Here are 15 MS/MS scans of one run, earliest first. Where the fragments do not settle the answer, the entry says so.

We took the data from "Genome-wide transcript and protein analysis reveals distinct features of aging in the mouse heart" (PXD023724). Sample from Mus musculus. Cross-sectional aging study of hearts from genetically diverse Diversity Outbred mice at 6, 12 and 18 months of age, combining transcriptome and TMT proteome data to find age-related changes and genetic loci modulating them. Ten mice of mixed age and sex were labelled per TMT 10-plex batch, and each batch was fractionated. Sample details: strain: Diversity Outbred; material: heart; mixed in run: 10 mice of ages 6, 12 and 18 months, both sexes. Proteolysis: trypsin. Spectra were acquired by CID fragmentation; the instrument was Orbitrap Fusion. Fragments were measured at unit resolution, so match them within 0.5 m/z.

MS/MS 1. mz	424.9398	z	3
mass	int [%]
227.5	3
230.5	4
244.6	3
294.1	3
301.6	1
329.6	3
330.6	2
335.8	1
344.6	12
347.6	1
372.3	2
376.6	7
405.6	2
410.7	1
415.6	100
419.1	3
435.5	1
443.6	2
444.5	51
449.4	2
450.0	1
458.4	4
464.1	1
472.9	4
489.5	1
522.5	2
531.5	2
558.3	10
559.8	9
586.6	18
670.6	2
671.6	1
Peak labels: 415.6: y5++; 444.5: b2; 586.6: y3; 344.6: b4++; 472.9: y6++; 294.1: y3++; 419.1: p-H2O+++
Ranking: {"(tmt)-VN(deam)SRPIK(tmt)": "99%"}

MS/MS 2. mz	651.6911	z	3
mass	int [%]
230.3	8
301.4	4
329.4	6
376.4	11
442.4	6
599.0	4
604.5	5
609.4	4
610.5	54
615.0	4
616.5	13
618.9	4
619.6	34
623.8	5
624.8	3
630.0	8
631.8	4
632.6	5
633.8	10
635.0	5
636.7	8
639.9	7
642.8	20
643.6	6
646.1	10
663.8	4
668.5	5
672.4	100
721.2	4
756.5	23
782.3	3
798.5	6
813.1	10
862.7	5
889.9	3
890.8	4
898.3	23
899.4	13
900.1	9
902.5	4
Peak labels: 672.4: b11++; 610.5: y3; 756.5: y12++; 376.4: y1; 646.1: p-H2O+++; 813.1: y13++; 329.4: b1; 442.4: b2; 643.6: y10++; 668.5: b4; 721.2: b12++; 301.4: a1
Ranking: {"(tmt)-VIPENGPAAQDPHK(tmt) with a sodium ion in place of a proton (+21.982 Da); the site is not settled": "40%", "something unlisted": "60%"}

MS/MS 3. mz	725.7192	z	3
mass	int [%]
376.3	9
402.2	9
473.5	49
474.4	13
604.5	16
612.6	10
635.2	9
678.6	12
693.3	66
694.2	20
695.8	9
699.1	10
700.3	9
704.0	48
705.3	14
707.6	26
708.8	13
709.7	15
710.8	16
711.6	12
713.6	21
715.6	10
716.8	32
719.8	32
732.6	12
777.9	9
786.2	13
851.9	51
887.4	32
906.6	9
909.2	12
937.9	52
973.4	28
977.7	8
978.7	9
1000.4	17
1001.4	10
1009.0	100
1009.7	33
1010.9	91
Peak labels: 937.9: y15++; 851.9: y13++ or b14++; 473.5: y2 or b3; 719.8: p-H2O+++; 887.4: y14++; 604.5: b4; 786.2: y12++; 678.6: y10++; 732.6: b5; 612.6: y3-NH3; 906.6: b7; 402.2: b2; 635.2: y9++; 376.3: y1; 977.7: y6
Ranking: {"(tmt)-ATAMQSSGSFNYARPK(tmt) isolated at M+1": "95%"}

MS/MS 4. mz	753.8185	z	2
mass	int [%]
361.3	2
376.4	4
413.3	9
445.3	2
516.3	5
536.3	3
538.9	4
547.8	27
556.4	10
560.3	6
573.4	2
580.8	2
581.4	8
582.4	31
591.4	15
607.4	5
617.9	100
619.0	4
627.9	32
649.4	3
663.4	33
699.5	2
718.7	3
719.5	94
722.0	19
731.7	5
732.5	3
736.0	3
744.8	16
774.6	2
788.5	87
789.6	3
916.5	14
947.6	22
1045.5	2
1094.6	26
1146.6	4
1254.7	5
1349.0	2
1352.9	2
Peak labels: 719.5: b4; 788.5: y6; 1094.6: b7; 947.6: b6; 744.8: p-H2O++; 591.4: b3; 916.5: y7; 413.3: y3; 560.3: y4; 1254.7: b8; 1146.6: y9; 789.6: y6 isotope; 361.3: b1; 1045.5: y8; 573.4: b3-H2O; 445.3: b2-NH3
Ranking: {"(tmt)-MTEQPMM(ox)C(cam)AY": "95%"}

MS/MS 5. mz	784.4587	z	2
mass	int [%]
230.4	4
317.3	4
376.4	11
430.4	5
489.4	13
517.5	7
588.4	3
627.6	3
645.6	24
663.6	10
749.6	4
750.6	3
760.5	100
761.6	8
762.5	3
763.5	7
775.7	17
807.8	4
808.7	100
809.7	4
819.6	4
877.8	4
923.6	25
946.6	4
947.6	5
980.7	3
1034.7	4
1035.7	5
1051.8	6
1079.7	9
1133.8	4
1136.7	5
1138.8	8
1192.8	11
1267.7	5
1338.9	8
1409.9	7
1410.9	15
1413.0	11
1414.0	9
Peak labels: 760.5: b5; 808.7: y5; 923.6: y6 or b6; 645.6: y4 or b4; 775.7: p-H2O++; 489.4: y2 or a3; 376.4: y1; 1192.8: b9; 1079.7: b8; 1138.8: y8; 761.6: b5 isotope; 517.5: b3; 1051.8: y7; 430.4: b2; 317.3: b1; 809.7: y5 isotope; 1034.7: y7-NH3; 588.4: y3; 980.7: b7
Ranking: {"(tmt)-SLSQN(deam)YGVLK(tmt)": "98%"}

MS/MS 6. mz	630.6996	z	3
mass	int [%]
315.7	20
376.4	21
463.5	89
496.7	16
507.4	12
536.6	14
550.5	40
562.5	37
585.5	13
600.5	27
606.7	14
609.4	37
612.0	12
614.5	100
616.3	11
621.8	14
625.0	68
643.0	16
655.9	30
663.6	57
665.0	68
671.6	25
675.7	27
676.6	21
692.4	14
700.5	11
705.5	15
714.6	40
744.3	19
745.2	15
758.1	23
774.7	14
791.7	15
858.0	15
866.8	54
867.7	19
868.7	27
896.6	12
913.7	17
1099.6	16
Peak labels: 614.5: b8++; 463.5: y2; 665.0: b9++; 625.0: p-H2O+++; 663.6: y4; 714.6: b10++; 550.5: b7++; 562.5: y3; 376.4: y1; 315.7: b3++; 913.7: b6; 1099.6: b7; 791.7: y5; 705.5: b10-H2O++; 774.7: y5-NH3; 896.6: b6-NH3
Ranking: {"(tmt)-ERN(deam)GILWQTVSK(tmt)": "95%"}

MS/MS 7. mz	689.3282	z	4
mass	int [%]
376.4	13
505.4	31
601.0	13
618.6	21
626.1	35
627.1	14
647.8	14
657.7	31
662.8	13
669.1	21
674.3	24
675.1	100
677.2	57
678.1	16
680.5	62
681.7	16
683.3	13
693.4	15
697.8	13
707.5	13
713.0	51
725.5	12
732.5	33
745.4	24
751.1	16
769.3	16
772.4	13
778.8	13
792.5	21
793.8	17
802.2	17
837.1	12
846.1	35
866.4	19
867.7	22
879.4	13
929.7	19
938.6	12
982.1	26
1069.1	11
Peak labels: 713.0: b12-H2O++; 846.1: y14++; 732.5: y4; 505.4: y2; 982.1: y17++; 792.5: b5; 618.6: y3; 693.4: b4; 376.4: y1; 879.4: b6; 772.4: b13++; 938.6: y16++ or y6-H2O; 837.1: y14-H2O++; 1069.1: b19++
Ranking: {"(tmt)-FDSNVSGQSSFGTSPAADNIEK(tmt) plus a calcium ion in place of two protons (+37.947 Da), site not determined": "40%", "something unlisted": "60%"}

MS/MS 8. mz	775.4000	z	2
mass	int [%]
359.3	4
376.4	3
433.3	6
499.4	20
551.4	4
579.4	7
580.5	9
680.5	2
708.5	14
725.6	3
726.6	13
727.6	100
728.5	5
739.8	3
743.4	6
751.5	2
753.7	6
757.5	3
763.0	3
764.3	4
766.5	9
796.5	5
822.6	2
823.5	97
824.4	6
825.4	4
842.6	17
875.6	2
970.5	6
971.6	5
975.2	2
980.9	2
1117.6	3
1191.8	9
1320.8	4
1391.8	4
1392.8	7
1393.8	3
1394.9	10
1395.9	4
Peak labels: 727.6: y4; 823.5: b5; 842.6: y5; 708.5: b4; 1191.8: y8; 766.5: p-H2O++; 580.5: y3; 579.4: b3; 970.5: b6; 433.3: y2; 824.4: b5 isotope; 728.5: y4 isotope; 551.4: a3; 359.3: b1; 376.4: y1; 680.5: a4
Ranking: {"(tmt)-EGYEN(deam)FFGK(tmt)": "98%"}

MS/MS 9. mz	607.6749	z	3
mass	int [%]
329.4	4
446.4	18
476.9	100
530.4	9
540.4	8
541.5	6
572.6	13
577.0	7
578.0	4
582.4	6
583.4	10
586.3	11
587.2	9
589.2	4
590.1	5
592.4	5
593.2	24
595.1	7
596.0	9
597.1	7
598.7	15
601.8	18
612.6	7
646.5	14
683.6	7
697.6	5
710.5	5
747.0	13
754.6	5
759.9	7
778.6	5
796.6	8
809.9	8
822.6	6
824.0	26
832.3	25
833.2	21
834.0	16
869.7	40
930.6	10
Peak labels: 476.9: y9++; 869.7: b7; 824.0: b15++; 601.8: p-H2O+++; 646.5: b11++; 747.0: y15++; 530.4: y5; 759.9: b14++; 612.6: b4; 683.6: b5; 710.5: b13++; 697.6: y14++; 754.6: b6; 329.4: b1
Ranking: {"(tmt)-VVLAAADLGTEAGVQR and a sodium ion in place of a proton (+21.982 Da), position not fixed by the fragments": "90%"}

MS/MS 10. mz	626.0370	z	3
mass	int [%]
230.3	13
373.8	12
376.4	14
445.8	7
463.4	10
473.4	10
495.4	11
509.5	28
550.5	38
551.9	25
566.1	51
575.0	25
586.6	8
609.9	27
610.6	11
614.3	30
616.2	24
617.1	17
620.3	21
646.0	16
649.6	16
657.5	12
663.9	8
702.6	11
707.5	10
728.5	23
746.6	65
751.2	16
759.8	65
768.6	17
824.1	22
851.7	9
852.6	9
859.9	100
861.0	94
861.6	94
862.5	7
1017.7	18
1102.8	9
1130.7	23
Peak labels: nothing assigned
Ranking: no confident match

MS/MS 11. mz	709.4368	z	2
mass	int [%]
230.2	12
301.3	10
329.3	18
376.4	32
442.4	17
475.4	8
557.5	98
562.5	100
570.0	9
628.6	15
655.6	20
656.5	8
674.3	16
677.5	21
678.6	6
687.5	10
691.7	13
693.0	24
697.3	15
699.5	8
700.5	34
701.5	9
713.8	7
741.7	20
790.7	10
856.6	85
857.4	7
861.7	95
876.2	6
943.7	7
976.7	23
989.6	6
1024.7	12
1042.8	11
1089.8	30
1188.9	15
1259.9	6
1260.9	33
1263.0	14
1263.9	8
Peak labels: 562.5: y3; 557.5: b3; 861.7: y6; 856.6: b6; 700.5: p-H2O++; 376.4: y1; 1089.8: y8; 976.7: y7; 677.5: y4; 741.7: b5; 329.3: b1; 442.4: b2; 628.6: b4; 1024.7: b8-H2O; 1042.8: b8; 790.7: y5; 301.3: a1; 475.4: y2; 943.7: b7; 678.6: y4 isotope
Ranking: {"(tmt)-VLDALN(deam)SVK(tmt)": "99%"}

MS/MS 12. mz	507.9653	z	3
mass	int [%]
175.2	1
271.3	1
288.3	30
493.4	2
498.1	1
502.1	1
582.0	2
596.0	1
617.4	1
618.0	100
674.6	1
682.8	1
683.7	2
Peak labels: 618.0: b10++; 288.3: y2
Ranking: {"(tmt)-IAATILTSPDLR with a sodium ion in place of a proton (+21.982 Da); the site is not settled": "40%", "something unlisted": "60%"}

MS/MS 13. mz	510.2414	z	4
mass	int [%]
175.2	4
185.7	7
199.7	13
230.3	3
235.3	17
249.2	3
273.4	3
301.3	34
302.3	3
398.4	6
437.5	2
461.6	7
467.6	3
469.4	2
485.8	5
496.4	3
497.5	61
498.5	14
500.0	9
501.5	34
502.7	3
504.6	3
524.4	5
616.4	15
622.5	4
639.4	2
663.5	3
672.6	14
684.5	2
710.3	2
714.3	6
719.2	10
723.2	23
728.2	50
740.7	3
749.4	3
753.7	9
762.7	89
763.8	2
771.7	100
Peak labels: 771.7: y13++; 497.5: b3; 301.3: b1; 723.2: y12++; 498.5: b3 isotope; 672.6: y11++; 199.7: b2++; 398.4: b2; 524.4: y4; 175.2: y1; 273.4: a1; 639.4: y5; 469.4: a3
Ranking: {"(tmt)-APVPTGEVYFADSFDR and a calcium ion in place of two protons (+37.947 Da), position not fixed by the fragments": "90%"}

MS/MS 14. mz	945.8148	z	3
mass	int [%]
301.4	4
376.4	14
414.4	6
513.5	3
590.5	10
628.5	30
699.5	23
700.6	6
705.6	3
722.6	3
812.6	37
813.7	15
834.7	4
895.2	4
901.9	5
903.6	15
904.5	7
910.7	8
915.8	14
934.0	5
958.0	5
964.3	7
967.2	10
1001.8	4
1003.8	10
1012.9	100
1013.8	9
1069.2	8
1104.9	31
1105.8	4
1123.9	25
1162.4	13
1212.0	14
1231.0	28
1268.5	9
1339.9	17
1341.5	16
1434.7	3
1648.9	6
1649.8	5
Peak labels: 1012.9: y16++; 812.6: b6; 1104.9: y18++; 628.5: b4; 1231.0: b21++; 1123.9: b19++; 699.5: b5; 903.6: y6; 813.7: b6 isotope; 915.8: y14++; 1212.0: y20++; 376.4: y1; 1162.4: y19++; 967.2: b16++; 590.5: y3; 1268.5: y21++; 1069.2: y17++; 910.7: b15++; 904.5: y6 isotope; 964.3: y15++; 414.4: b2; 700.6: b5 isotope; 301.4: b1; 513.5: b3; 705.6: y4
Ranking: {"(tmt)-AIVDALPPPC(cam)ESAC(cam)SLPTDVDK(tmt), carrying a sodium ion in place of a proton (+21.982 Da) at an undetermined site": "90%"}

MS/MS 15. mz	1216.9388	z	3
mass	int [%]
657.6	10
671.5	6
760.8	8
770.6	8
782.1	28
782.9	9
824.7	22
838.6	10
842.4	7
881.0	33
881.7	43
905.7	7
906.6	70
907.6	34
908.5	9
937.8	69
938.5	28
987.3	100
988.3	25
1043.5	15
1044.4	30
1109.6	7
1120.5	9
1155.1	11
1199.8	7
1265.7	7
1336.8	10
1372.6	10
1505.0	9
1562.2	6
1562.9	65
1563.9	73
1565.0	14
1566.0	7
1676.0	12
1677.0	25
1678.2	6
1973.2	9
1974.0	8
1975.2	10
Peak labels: 987.3: b16++; 1563.9: y12 isotope; 906.6: y6; 937.8: b15++; 1562.9: y12; 907.6: y6 isotope; 881.0: b14++; 782.1: y12++; 824.7: b5-H2O or b13++; 1043.5: b17++; 1676.0: y13; 1336.8: y10; 838.6: y13++; 1120.5: y8; 1973.2: b16; 842.4: b5; 1199.8: b9-NH3
Ranking: {"(tmt)-AQNLWGESTC(cam)AAELLVLPEDTDVPDASC(cam)K(tmt) isolated at M+1": "60%", "something unlisted": "40%"}